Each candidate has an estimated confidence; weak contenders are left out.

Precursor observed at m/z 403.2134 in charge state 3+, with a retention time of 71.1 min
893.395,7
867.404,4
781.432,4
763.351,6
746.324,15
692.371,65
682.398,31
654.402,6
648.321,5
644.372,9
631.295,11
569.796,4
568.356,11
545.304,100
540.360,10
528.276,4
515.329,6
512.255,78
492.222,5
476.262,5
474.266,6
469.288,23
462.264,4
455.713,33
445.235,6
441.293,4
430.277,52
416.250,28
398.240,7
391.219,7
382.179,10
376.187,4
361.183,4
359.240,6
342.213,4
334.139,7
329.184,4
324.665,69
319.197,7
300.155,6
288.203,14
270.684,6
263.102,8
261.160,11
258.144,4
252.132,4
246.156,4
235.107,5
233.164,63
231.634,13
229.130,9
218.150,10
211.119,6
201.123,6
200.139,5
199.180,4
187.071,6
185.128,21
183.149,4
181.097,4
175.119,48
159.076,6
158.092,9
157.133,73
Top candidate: AILFDGEMRR
Probability: 0.99
Modified residues: none
Molecular formula: C52H86N16O15S
Precursor mass error: +0.4 ppm
Bond coverage: 6 of 9
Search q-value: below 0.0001
Protein's organism: Ruegeria pomeroyi
Observed mass: 1206.618 Da
What each peak is:
893.395,7 = y7-NH3
867.404,4 = ?
781.432,4 = ?
763.351,6 = y6
746.324,15 = y6-NH3
692.371,65 = ?
682.398,31 = ?
654.402,6 = ?
648.321,5 = y5
644.372,9 = ?
631.295,11 = y5-NH3
569.796,4 = ?
568.356,11 = ?
545.304,100 = ?
540.360,10 = ?
528.276,4 = ?
515.329,6 = ?
512.255,78 = y8++
492.222,5 = ?
476.262,5 = ?
474.266,6 = ?
469.288,23 = ?
462.264,4 = y3
455.713,33 = y7++
445.235,6 = y3-NH3
441.293,4 = ?
430.277,52 = ?
416.250,28 = ?
398.240,7 = ?
391.219,7 = ?
382.179,10 = y6++
376.187,4 = ?
361.183,4 = ?
359.240,6 = ?
342.213,4 = ?
334.139,7 = ?
329.184,4 = ?
324.665,69 = y5++
319.197,7 = ?
300.155,6 = ?
288.203,14 = ?
270.684,6 = ?
263.102,8 = ?
261.160,11 = ?
258.144,4 = ?
252.132,4 = ?
246.156,4 = ?
235.107,5 = ?
233.164,63 = ?
231.634,13 = y3++
229.130,9 = ?
218.150,10 = ?
211.119,6 = ?
201.123,6 = ?
200.139,5 = ?
199.180,4 = ?
187.071,6 = ?
185.128,21 = b2
183.149,4 = ?
181.097,4 = ?
175.119,48 = y1
159.076,6 = ?
158.092,9 = y1-NH3
157.133,73 = a2
Another precursor seems to contribute: IFDALAR, charge 2, m/z 403.23; its peaks: y2 246.16, b2 261.16, y3 359.24, b3 376.19, y4 430.28, y5 545.30, y6 692.37

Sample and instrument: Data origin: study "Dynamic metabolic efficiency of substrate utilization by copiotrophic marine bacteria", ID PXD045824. Species in the dataset: Alteromonas macleodii and Ruegeria pomeroyi DSS-3. Sample details: strain: DSS-3; material: cells; medium: acetate. The sample was digested using trypsin. The data come from Orbitrap Fusion.